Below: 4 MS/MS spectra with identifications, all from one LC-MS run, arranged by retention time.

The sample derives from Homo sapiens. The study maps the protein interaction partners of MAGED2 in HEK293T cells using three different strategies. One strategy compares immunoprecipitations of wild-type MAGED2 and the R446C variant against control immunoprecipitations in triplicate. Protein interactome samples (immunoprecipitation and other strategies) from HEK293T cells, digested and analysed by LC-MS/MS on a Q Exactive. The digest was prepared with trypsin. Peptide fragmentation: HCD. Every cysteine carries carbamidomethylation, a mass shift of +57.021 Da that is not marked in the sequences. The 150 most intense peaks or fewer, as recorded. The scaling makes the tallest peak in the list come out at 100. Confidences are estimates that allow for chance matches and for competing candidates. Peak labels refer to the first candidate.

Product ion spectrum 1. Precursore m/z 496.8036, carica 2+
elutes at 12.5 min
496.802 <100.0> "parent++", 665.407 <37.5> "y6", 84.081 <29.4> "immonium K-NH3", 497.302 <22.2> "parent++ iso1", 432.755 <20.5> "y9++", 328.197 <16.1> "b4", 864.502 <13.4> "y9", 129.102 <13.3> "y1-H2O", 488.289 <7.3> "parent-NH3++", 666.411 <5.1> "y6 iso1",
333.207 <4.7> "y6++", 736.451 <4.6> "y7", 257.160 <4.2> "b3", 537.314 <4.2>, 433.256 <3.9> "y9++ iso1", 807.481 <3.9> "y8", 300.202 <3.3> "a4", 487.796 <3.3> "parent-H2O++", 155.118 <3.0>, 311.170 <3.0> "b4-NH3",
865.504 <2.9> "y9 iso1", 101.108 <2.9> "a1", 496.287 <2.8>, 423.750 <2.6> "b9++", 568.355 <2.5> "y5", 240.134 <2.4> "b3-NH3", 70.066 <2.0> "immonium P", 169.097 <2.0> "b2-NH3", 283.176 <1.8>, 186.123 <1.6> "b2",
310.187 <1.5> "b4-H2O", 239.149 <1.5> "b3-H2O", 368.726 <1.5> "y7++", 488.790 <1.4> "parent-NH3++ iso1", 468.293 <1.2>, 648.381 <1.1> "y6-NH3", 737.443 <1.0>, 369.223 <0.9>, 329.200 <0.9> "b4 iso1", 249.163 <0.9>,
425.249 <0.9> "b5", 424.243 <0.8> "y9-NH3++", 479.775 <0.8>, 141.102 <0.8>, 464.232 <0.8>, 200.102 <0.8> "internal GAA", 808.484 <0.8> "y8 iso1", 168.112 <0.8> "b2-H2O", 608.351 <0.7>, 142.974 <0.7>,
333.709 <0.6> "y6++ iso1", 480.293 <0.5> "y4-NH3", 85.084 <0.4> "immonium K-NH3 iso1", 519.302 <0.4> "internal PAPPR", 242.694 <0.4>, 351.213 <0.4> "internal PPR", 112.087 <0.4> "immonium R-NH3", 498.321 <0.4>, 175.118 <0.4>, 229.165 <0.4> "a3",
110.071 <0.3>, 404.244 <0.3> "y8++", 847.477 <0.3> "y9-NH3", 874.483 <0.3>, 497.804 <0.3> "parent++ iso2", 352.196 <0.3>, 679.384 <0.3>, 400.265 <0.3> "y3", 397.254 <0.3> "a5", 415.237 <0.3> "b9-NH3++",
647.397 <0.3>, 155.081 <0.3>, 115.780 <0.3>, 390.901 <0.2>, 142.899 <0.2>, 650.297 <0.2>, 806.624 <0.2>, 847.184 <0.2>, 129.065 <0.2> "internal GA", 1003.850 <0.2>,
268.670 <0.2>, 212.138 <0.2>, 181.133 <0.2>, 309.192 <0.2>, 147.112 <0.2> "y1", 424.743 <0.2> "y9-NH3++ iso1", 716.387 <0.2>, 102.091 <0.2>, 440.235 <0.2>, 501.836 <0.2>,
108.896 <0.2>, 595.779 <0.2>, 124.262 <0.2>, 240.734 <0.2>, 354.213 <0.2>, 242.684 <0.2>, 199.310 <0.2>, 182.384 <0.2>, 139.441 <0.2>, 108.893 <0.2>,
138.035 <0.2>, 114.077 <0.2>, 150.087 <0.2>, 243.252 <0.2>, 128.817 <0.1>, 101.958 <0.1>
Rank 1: KGAAPAPPRK (high, 99%)
Mods: none; Precursor mass error: -0.1 ppm; Backbone bonds with an ion: 7 of 9

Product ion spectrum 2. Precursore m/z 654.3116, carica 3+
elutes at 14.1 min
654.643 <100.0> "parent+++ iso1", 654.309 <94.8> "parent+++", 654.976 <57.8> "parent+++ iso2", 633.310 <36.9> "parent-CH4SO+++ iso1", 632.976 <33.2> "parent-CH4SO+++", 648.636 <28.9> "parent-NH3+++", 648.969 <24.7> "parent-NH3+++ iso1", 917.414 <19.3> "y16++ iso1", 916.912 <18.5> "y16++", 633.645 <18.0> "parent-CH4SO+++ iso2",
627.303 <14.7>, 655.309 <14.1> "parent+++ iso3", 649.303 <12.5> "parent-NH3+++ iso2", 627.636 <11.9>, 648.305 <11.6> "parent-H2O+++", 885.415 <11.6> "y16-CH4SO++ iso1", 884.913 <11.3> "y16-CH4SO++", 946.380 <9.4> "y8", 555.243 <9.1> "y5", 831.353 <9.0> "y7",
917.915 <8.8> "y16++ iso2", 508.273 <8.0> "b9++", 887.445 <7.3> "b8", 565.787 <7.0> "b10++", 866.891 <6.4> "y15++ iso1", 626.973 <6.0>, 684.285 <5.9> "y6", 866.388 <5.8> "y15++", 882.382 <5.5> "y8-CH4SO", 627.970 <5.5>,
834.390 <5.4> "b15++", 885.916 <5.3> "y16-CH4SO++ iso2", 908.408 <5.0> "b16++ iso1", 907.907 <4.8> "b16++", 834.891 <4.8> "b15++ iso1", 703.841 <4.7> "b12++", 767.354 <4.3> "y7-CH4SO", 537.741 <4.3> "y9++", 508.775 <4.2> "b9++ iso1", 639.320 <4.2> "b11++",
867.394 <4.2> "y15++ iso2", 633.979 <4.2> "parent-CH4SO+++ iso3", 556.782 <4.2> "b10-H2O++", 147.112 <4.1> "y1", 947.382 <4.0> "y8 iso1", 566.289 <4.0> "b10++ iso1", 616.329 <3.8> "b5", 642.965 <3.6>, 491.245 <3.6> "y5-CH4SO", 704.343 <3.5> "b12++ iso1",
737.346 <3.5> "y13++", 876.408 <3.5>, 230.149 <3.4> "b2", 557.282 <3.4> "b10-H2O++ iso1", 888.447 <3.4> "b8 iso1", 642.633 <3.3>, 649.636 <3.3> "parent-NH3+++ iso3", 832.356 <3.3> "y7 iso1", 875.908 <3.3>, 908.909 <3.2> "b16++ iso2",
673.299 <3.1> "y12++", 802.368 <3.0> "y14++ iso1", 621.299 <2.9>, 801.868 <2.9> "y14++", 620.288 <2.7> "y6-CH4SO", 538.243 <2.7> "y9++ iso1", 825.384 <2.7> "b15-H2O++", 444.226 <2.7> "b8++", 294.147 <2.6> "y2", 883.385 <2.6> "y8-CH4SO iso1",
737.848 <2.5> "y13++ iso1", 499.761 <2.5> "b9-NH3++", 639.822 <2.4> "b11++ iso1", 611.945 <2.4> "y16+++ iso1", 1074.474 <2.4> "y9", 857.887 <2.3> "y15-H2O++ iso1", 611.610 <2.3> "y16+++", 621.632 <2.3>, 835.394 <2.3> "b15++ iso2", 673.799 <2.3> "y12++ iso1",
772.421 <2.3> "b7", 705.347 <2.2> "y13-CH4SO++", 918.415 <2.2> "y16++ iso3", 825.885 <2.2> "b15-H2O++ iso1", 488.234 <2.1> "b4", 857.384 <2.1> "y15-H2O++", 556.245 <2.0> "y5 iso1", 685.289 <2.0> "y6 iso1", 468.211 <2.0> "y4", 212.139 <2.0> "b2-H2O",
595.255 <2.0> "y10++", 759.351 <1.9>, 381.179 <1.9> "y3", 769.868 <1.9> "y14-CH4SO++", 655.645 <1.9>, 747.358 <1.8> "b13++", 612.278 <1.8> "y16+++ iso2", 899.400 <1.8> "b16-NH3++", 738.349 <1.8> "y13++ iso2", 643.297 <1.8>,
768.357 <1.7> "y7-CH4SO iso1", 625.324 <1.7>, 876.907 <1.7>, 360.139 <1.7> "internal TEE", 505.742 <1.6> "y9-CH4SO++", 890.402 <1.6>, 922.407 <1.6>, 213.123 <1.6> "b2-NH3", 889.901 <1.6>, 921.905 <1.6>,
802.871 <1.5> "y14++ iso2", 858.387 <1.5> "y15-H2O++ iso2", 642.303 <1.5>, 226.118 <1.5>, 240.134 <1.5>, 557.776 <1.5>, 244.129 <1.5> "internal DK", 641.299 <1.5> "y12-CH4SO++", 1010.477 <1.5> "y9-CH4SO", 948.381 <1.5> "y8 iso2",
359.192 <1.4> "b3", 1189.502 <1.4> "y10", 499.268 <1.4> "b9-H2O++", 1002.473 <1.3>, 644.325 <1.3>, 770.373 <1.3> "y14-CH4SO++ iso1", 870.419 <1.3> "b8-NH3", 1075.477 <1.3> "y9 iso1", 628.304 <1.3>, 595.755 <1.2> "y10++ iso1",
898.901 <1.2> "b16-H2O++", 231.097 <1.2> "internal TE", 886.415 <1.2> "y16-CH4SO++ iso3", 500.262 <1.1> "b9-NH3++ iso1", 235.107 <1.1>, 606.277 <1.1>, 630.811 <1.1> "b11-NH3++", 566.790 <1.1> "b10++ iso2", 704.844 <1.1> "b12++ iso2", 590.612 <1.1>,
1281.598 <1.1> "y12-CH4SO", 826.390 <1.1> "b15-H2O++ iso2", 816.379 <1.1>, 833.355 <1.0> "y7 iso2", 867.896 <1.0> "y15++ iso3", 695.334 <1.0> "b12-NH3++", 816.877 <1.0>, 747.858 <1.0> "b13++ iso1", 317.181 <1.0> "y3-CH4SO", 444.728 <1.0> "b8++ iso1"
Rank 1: KTEEKGVDKDFESSSM[Oxidation]K (high, 99%)
Mods: oxidation on M16; Precursor mass error: +1.7 ppm; Backbone bonds with an ion: 15 of 16

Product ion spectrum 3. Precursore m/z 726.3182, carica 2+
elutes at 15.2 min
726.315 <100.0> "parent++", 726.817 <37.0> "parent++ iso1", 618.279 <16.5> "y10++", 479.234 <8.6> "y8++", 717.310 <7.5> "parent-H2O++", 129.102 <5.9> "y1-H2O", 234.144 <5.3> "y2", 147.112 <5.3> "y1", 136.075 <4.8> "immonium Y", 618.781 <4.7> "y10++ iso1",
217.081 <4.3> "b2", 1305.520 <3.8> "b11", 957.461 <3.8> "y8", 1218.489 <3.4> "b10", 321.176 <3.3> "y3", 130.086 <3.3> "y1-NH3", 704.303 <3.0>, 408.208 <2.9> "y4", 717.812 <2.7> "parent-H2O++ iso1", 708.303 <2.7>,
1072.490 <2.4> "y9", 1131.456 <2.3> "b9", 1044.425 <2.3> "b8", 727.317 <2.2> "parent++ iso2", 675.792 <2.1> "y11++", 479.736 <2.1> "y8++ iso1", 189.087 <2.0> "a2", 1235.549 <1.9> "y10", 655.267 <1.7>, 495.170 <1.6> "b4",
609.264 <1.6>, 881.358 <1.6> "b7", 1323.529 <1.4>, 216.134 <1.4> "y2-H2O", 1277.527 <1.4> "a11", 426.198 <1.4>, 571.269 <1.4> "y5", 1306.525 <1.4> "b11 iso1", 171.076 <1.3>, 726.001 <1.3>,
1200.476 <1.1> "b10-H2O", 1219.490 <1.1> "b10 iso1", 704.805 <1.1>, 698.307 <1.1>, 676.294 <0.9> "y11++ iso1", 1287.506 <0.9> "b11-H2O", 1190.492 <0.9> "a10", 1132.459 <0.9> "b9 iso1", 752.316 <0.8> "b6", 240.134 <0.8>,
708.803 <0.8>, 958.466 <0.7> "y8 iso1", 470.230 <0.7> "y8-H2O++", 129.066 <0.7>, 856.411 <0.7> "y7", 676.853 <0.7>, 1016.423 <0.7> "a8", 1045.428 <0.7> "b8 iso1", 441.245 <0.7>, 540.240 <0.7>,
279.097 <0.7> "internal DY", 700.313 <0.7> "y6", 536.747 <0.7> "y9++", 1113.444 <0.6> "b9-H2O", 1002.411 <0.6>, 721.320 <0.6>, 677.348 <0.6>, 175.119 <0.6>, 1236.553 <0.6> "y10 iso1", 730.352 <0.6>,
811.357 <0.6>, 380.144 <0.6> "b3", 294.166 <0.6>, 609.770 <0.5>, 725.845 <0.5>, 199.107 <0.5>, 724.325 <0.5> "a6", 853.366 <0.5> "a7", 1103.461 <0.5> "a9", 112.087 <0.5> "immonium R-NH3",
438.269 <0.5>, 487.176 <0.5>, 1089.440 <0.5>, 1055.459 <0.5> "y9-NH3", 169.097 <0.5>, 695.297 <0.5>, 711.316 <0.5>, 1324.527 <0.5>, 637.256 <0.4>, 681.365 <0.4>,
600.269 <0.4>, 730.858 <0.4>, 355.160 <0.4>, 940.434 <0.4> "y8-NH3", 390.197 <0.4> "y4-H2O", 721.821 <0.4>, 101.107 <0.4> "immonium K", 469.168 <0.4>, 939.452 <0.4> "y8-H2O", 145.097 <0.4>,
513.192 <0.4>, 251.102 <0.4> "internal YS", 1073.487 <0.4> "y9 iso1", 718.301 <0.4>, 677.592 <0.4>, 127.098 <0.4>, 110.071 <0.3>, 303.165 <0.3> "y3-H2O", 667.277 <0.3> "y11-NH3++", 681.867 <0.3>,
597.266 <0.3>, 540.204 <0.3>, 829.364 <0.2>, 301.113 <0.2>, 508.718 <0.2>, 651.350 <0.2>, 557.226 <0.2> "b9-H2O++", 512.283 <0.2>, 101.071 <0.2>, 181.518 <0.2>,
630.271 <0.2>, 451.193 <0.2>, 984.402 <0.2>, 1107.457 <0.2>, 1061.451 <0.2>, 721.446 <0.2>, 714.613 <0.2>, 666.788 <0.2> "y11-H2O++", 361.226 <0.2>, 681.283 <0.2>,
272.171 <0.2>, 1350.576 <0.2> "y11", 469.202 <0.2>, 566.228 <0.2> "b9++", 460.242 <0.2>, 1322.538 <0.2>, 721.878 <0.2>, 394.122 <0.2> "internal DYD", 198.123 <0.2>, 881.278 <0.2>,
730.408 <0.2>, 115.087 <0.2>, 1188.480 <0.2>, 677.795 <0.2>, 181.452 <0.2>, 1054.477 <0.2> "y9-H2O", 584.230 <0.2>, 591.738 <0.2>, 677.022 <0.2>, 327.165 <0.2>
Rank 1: TDYDTREYSSSK (high, 99%)
Mods: none; Precursor mass error: +0.4 ppm; Backbone bonds with an ion: 11 of 11

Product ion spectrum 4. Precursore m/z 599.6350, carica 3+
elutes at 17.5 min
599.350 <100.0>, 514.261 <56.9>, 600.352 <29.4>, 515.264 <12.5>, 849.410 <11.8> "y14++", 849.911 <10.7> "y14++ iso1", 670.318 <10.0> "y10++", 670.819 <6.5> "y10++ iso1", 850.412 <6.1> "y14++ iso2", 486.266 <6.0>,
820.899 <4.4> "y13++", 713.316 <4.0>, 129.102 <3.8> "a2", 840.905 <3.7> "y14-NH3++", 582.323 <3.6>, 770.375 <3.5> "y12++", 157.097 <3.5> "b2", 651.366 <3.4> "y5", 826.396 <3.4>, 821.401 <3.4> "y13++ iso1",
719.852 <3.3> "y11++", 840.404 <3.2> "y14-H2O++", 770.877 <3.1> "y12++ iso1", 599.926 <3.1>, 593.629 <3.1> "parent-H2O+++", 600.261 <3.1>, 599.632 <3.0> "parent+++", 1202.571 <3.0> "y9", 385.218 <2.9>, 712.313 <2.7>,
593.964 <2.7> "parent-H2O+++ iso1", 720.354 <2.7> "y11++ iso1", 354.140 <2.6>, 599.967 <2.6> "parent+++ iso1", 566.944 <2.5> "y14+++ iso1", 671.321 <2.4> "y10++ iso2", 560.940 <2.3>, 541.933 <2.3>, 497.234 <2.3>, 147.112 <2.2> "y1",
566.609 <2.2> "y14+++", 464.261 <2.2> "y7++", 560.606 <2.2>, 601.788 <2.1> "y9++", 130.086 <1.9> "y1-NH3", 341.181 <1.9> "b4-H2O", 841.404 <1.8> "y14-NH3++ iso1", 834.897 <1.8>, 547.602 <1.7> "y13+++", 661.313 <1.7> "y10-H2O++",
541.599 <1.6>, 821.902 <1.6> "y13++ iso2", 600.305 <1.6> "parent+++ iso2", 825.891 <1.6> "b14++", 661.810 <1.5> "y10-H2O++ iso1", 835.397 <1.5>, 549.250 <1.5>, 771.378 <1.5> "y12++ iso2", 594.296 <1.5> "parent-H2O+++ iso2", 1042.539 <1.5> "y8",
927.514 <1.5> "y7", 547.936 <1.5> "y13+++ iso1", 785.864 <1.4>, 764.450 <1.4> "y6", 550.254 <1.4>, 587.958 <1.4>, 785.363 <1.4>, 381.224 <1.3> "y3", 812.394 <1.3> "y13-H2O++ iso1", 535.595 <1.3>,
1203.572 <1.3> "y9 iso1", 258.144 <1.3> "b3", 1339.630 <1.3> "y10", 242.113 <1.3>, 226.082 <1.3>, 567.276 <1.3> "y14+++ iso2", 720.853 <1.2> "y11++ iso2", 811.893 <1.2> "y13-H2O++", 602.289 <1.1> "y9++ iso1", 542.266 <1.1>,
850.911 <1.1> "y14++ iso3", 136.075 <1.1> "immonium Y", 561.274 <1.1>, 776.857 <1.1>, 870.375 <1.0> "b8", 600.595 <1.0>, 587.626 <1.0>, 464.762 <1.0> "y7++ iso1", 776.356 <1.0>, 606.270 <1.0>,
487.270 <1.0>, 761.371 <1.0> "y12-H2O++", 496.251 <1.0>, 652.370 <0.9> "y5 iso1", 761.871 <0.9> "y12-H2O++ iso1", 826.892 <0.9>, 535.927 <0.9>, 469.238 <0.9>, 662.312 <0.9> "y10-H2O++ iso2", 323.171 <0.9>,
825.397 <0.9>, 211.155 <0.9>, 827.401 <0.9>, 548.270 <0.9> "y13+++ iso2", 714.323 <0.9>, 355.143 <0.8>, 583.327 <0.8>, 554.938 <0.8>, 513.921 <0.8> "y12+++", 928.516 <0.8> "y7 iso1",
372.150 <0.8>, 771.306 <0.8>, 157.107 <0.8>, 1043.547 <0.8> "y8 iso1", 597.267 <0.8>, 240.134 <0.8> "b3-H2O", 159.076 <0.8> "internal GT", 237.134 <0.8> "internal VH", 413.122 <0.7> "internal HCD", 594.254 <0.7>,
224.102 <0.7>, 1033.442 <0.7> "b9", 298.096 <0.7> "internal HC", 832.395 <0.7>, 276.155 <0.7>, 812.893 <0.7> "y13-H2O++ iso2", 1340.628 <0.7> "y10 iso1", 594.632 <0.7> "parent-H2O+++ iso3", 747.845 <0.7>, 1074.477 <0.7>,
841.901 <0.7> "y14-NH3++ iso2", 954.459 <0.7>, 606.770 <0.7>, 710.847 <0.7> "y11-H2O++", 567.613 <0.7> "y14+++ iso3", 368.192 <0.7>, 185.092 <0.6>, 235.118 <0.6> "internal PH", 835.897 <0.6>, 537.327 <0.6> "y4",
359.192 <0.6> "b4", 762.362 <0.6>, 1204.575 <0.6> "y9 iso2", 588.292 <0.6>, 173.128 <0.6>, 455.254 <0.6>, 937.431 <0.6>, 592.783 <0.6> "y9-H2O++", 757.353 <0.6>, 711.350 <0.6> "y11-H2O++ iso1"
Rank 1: VGTTVHCDYLNRPHK (high, 99%)
Mods: only the fixed ones; Precursor mass error: +2.4 ppm; Backbone bonds with an ion: 13 of 14